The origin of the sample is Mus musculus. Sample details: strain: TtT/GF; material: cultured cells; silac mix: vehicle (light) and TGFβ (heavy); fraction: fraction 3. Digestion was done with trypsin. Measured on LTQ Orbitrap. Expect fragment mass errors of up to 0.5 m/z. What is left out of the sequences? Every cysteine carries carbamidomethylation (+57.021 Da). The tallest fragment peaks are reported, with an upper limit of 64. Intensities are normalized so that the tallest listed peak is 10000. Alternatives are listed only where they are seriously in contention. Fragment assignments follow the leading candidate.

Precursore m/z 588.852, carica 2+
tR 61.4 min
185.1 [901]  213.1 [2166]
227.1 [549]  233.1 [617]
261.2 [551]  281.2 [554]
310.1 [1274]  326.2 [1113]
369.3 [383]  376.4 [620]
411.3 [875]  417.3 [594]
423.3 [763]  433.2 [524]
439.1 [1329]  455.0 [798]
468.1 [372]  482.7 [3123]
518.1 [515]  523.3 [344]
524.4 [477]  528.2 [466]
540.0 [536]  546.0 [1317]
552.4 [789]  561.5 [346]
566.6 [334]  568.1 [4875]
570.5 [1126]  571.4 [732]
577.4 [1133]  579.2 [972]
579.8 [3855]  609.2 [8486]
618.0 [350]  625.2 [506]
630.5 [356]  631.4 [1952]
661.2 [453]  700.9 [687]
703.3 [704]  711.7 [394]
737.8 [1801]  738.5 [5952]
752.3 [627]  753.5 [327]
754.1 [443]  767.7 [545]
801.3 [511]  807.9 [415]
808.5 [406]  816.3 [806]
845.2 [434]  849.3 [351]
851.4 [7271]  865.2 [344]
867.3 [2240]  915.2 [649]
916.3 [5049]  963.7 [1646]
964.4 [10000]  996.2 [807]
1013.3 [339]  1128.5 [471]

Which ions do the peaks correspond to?
185.1 (a2), 213.1 (b2), 310.1 (y2), 326.2 (b3), 411.3 (a4), 439.1 (b4), 482.7 (y8^2+), 568.1 (b5), 579.8 (parent-18^2+), 609.2 (y5), 625.2 (b6), 738.5 (y6), 754.1 (b7), 849.3 (b8-18), 851.4 (y7), 867.3 (b8), 964.4 (y8), 996.2 (b9)

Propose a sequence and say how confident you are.
#1 LVILEGELER[Label:13C(6)] - confident, 99%

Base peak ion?
mz=964.4; ion=y8; description=the last 8 residues (ILEGELER), charge 1+

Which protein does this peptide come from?
Tropomyosin beta chain (Tpm2, P58774), residues 169 to 178.